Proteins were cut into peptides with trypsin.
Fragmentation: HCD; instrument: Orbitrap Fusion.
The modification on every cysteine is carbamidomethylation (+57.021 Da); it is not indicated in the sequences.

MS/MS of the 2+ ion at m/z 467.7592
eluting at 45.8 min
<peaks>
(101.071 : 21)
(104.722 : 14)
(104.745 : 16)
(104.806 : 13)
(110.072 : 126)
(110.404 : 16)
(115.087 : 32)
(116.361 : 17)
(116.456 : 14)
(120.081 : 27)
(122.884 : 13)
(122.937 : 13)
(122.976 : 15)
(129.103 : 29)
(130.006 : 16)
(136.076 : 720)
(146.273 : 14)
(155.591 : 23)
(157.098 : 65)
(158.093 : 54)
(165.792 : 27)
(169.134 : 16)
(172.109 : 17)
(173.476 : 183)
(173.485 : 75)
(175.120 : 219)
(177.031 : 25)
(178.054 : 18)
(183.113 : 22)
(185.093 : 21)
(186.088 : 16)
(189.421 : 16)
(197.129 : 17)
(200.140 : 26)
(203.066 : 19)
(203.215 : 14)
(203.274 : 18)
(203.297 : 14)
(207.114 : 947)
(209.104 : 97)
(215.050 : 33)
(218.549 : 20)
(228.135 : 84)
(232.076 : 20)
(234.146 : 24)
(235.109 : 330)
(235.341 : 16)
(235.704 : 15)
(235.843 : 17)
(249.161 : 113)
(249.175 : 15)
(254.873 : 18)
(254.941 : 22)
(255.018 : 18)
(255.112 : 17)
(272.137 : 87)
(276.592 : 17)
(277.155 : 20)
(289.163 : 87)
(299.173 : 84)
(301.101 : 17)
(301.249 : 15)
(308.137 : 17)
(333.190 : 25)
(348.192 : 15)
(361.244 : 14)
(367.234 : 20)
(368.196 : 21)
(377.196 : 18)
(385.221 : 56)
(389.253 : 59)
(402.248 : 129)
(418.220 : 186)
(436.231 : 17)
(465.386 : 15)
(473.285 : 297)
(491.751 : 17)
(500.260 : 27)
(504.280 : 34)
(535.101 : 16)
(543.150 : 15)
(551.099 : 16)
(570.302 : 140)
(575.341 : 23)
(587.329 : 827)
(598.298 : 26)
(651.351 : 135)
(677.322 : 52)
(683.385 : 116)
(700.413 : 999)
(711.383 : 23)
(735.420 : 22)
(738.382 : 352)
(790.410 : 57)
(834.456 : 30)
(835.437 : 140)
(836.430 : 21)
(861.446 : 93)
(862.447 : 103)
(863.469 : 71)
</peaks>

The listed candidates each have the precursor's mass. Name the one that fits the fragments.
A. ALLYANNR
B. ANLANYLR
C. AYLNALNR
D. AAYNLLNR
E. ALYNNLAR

Candidate C, AYLNALNR. Looking at matched b and y ions, we get 3 for A, 4 for B, 9 for C, 4 for D and 5 for E.

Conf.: 99%
Labelled peaks: 700.41: y6, 207.11: a2, 587.33: y5, 136.08: imm Y, 235.11: b2, 473.29: y4, 175.12: y1, 570.30: y5-17, 402.25: y3, 683.39: y6-17, 249.16: internal YL-28, 289.16: y2, 272.14: y2-17, 299.17: internal LNA, 228.14: internal LN, 863.47: y7, 385.22: y3-17, 158.09: y1-17, 200.14: internal LN-28, 277.16: internal YL, 186.09: internal NA, 348.19: b3
Further peaks fit a co-eluting peptide: ACPAHAISQETGR (3+), giving 232.08: b2, 333.19: y3, 677.32: y6, 790.41: y7, 861.45: y8